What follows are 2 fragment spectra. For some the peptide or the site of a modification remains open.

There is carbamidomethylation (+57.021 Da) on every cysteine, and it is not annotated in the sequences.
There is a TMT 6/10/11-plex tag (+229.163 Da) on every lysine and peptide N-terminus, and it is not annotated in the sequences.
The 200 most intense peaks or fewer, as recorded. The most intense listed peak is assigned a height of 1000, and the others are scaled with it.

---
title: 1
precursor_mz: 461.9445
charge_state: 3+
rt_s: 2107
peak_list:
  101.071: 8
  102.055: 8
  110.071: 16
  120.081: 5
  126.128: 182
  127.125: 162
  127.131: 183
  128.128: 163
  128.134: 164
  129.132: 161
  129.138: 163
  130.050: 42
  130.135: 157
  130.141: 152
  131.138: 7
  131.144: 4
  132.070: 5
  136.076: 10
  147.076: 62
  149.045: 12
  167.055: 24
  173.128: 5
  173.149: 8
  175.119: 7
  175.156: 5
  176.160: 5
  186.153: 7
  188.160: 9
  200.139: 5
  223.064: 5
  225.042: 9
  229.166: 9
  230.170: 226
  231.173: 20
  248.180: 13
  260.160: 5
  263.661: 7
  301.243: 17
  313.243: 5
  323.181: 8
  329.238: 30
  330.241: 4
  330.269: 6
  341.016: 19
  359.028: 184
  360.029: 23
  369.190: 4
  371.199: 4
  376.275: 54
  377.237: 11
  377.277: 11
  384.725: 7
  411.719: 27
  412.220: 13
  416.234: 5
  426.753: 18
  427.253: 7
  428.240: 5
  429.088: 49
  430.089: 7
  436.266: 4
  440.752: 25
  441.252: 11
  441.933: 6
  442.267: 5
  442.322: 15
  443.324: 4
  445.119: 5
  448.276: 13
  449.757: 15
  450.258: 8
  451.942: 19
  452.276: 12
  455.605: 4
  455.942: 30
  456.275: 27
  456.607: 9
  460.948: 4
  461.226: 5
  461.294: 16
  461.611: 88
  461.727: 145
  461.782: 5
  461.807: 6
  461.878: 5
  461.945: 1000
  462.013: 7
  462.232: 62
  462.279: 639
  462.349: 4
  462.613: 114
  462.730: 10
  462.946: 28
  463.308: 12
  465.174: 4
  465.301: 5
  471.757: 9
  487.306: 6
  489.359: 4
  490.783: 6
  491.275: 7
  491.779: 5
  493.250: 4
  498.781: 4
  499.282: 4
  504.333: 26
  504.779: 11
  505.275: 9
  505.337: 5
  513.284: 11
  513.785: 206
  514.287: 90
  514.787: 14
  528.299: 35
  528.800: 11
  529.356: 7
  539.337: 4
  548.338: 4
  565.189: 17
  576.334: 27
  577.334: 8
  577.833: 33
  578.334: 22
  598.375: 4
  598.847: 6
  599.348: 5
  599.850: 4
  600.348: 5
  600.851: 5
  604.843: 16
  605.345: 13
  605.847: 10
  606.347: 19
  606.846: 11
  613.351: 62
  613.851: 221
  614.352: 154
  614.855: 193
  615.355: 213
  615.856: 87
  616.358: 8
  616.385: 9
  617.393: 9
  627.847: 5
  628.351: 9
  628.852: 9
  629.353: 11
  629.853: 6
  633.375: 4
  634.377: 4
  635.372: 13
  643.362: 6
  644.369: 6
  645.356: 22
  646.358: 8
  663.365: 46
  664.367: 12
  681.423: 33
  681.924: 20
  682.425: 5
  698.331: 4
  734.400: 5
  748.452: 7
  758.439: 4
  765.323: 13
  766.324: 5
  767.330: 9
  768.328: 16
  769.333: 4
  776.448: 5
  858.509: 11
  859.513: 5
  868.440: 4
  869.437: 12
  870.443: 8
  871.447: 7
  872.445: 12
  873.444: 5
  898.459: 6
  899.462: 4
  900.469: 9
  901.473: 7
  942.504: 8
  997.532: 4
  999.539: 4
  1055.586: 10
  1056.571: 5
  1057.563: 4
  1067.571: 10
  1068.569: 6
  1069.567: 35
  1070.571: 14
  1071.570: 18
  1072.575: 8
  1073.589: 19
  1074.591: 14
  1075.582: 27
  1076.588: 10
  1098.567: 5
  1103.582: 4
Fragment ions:
m/z 461.945: parent 3+
m/z 462.279: parent 3+ 13C
m/z 230.170: intact tag
m/z 127.131: reporter ion
m/z 126.128: reporter ion
m/z 128.134: reporter ion
m/z 128.128: reporter ion
m/z 129.138: reporter ion
m/z 127.125: reporter ion
m/z 129.132: reporter ion
m/z 130.135: reporter ion
m/z 130.141: reporter ion
m/z 462.613: parent 3+ 13C2
m/z 376.275: y1
m/z 528.299: y7 2+
m/z 329.238: b1
m/z 455.942: parent-H2O 3+
m/z 462.946: parent 3+ 13C3
m/z 456.275: parent-H2O 3+ 13C
m/z 504.333: y2
m/z 231.173: intact tag 13C
m/z 301.243: a1
m/z 442.322: b2
m/z 528.800: y7 2+ 13C
m/z 377.277: y1 13C
m/z 1055.586: y7
m/z 616.385: b4
m/z 456.607: parent-H2O 3+ 13C2
m/z 471.757: y6 2+
m/z 942.504: y6
m/z 101.071: Imm-Q
m/z 384.725: y4 2+
m/z 529.356: b3
m/z 131.138: reporter ion
m/z 487.306: y2-NH3
m/z 505.337: y2 13C
m/z 428.240: y5 2+
m/z 598.375: b4-H2O
m/z 131.144: reporter ion
m/z 330.241: b1 13C
m/z 443.324: b2 13C
Rank 1: VISSIEQK with a sodium ion in place of a proton (+21.982 Da); the site is not settled
ID confidence: 0.40

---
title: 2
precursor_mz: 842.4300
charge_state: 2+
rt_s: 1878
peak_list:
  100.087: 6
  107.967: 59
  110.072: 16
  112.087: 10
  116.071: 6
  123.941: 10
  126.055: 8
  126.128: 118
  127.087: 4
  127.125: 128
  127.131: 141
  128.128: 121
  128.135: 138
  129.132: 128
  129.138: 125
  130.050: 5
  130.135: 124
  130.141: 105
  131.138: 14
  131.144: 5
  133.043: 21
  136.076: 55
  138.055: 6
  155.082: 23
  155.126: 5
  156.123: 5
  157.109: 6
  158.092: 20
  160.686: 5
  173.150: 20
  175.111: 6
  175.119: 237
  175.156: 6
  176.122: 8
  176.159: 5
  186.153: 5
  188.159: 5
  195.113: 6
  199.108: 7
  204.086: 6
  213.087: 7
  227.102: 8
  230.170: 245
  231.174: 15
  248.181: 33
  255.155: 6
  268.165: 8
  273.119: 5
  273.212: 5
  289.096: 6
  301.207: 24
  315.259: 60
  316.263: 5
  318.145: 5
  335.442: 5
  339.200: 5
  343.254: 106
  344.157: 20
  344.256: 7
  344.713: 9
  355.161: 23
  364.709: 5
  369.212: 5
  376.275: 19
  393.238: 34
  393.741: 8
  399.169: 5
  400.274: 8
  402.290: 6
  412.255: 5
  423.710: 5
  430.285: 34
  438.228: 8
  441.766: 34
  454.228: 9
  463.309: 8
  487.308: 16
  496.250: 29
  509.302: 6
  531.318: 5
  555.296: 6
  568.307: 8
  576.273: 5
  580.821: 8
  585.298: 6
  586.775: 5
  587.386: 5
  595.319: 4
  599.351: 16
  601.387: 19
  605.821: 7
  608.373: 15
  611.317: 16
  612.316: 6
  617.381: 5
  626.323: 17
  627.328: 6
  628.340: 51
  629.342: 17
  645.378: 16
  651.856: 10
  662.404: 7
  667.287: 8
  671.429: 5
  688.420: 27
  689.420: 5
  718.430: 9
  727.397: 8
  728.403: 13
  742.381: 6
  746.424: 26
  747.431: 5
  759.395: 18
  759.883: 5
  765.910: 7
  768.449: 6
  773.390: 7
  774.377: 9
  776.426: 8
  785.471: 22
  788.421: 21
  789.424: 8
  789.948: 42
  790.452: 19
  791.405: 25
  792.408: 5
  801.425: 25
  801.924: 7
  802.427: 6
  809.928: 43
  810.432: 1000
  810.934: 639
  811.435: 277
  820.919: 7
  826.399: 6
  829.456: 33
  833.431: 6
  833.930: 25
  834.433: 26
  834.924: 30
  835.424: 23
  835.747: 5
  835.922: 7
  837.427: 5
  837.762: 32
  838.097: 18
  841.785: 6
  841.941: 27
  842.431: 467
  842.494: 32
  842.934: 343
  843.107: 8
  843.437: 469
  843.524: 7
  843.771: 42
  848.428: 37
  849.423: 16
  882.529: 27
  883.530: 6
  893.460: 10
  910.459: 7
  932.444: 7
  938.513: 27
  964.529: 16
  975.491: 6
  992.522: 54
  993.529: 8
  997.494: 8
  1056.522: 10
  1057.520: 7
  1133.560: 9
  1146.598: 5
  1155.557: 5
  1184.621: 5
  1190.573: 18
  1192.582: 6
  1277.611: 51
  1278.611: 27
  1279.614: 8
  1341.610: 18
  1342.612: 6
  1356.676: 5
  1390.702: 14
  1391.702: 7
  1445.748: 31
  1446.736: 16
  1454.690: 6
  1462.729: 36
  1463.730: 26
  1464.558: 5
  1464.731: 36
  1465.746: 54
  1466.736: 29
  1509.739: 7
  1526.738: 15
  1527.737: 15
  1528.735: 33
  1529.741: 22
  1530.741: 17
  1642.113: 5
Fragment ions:
m/z 810.432: parent-CH4SO 2+
m/z 810.934: parent-CH4SO 2+ 13C
m/z 843.437: parent 2+ 13C2
m/z 842.431: parent 2+
m/z 842.934: parent 2+ 13C
m/z 811.435: parent-CH4SO 2+ 13C2
m/z 230.170: intact tag
m/z 175.119: y1
m/z 127.131: reporter ion
m/z 128.135: reporter ion
m/z 127.125: reporter ion
m/z 129.132: reporter ion
m/z 129.138: reporter ion
m/z 130.135: reporter ion
m/z 128.128: reporter ion
m/z 126.128: reporter ion
m/z 343.254: b1
m/z 130.141: reporter ion
m/z 315.259: a1
m/z 136.076: Imm-Y
m/z 992.522: b8-CH4SO
m/z 628.340: y6
m/z 1277.611: y13-CH4SO
m/z 430.285: b2
m/z 829.456: b7-CH4SO
m/z 1445.748: b13-CH4SO
m/z 1278.611: y13-CH4SO 13C
m/z 746.424: b6
m/z 791.405: y7
m/z 344.157: y3-NH3
m/z 158.092: y1-NH3
m/z 1190.573: y12-CH4SO
m/z 1341.610: y13
m/z 629.342: y6 13C
m/z 611.317: y6-NH3
m/z 645.378: b5
m/z 487.308: b3
m/z 231.174: intact tag 13C
m/z 131.138: reporter ion
m/z 112.087: Imm-R-NH3
m/z 893.460: b7
m/z 1056.522: b8
m/z 718.430: a6
m/z 454.228: int. PGIAD
m/z 774.377: y7-NH3
m/z 1133.560: y11-CH4SO
m/z 1279.614: y13-CH4SO 13C2
m/z 268.165: int. PGI
m/z 993.529: b8-CH4SO 13C
m/z 176.122: y1 13C
m/z 773.390: y7-H2O
m/z 344.256: b1 13C
m/z 1057.520: b8 13C
m/z 1509.739: b13
m/z 833.431: parent-H2O 2+
m/z 402.290: a2
m/z 975.491: y9-CH4SO
m/z 157.109: y1-H2O
m/z 1342.612: y13 13C
m/z 1192.582: b10-H2O
m/z 612.316: y6-NH3 13C
m/z 318.145: int. YPG
m/z 273.119: y2-NH3
m/z 316.263: a1 13C
m/z 747.431: b6 13C
m/z 131.144: reporter ion
m/z 1146.598: b10-CH4SO
m/z 792.408: y7 13C
m/z 339.200: int. PGIA
m/z 617.381: a5
Rank 1: LSGGTTM(ox)YPGIADR
ID confidence: 0.99
Modified residues: oxidation on M7; Chemical formula: C69[13C]4H119N18[15N]O24S; Calculated monoisotopic mass: 1682.8501 Da

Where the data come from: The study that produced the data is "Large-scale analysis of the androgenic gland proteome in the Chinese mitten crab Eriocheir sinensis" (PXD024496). This sample is of Eriocheir sinensis origin. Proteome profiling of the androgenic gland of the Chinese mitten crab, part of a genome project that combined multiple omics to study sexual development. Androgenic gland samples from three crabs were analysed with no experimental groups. Proteins were digested with trypsin. The fragmentation method was HCD, and the measurements were made on Q Exactive HF.